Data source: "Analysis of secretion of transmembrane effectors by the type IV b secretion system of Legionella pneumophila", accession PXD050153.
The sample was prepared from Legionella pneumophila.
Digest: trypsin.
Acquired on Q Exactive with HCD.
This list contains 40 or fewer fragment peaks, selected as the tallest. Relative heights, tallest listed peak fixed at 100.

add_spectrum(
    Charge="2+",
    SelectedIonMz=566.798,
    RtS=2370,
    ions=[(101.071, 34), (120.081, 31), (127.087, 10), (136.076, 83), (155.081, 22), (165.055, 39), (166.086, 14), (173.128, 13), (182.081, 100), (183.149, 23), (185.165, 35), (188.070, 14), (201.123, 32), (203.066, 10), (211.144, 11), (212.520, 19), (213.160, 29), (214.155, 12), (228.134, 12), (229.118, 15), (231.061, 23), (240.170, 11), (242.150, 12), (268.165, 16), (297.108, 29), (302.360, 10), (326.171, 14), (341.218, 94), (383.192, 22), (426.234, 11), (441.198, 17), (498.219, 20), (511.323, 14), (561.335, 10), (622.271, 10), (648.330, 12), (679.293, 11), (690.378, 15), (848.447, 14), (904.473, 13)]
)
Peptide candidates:
1) EVDVESVISR [0.60]
2) anything else [0.40]
Precursor neutral mass: 1131.581 Da
Assignments: 201.123 a2, 690.378 y6, 229.118 b2, 904.473 y8, 561.335 y5